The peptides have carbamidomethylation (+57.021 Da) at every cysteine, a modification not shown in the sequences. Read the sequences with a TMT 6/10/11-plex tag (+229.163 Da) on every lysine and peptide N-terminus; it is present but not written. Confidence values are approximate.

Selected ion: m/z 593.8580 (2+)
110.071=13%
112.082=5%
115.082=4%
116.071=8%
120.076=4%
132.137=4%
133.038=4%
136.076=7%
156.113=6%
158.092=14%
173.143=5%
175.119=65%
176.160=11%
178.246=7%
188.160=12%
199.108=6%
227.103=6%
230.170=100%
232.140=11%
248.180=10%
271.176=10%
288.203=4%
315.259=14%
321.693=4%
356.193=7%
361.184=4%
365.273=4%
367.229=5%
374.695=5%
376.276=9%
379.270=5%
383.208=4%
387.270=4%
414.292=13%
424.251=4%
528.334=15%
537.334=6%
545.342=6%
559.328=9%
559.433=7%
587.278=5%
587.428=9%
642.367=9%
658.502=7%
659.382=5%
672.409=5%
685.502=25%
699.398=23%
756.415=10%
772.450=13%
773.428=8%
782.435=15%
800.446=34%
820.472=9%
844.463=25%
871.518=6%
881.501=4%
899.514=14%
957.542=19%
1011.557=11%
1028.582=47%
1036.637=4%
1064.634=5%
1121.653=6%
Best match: LANNGTVLR
Confidence: 99%
Calculated mass: 1185.7033 Da
Mass error: -1.5 ppm
Explained intensity: 52%
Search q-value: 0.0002
From protein: 5'-nucleotidase domain-containing protein 1 (NT5DC1, Q5TFE4)
Residues: 78-86
Precursor neutral mass: 1185.701 Da
Fragment matches:
y1-17: 158.09
y1: 175.12
intact tag: 230.17
y2-17: 271.18
y2: 288.20
a1: 315.26
y3: 387.27
b2: 414.29
b3: 528.33
y5: 545.34
y6: 659.38
b5: 699.40
a6: 772.45
y7: 773.43
b6-18: 782.44
b6: 800.45
y8: 844.46
a7: 871.52
b7-18: 881.50
b7: 899.51

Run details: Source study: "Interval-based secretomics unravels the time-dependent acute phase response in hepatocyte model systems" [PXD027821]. The biological source of the sample is Homo sapiens. Sample conditions: material: secretome (cell culture supernatant). Enzyme used for proteolysis: trypsin. The peptides were measured on Q Exactive.